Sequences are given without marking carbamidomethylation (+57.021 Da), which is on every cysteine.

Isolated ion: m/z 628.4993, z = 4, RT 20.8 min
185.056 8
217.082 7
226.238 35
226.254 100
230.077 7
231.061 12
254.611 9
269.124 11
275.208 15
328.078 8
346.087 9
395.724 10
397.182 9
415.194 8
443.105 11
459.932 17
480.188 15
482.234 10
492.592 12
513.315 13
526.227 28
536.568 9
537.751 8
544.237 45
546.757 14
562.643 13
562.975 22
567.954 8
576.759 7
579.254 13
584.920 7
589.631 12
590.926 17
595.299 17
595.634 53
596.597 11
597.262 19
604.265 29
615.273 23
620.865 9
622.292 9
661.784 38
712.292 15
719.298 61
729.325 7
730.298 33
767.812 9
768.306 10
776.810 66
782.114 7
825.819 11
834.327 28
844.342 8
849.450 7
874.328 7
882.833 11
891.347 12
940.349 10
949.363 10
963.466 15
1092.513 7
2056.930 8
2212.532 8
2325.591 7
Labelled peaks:
275.208 y2
963.466 y8
482.234 y8++
1092.513 y9
546.757 y9++
604.265 y10++
661.784 y11++
719.298 y12++
776.810 y13++
834.327 y14++
891.347 y15++
415.194 b3
544.237 b4
615.273 b5
730.298 b6
844.342 b7
480.188 b8++
537.751 y9-H2O++
767.812 y13-H2O++
825.819 y14-NH3++
882.833 y15-NH3++
940.349 y16-NH3++
269.124 b2-NH3
397.182 b3-H2O
526.227 b4-H2O
597.262 b5-H2O
712.292 b6-H2O
230.077 DN internal
231.061 DD internal
346.087 DDD internal
Proposed sequence: EREEADNDDDDDEDDDETIKK (99%)
Formula: C96H147N27O52 | Calculated mass: 2509.9688 Da | Share of listed intensity explained: 54% | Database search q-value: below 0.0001 | Neutral mass: 2509.968 Da

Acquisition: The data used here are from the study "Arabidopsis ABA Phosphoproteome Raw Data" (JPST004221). In terms of species, the sample is from Arabidopsis thaliana. Recorded for this sample: strain: Col-0; genotype: wild type; material: root; treatment: abscisic acid (ABA); dose: 50 µM; time: 0 min; extract: phosphopeptide enrichment (HAMMOC). Digestion protease: trypsin. The peptide ions were fragmented by HCD; the mass spectrometer was Q Exactive.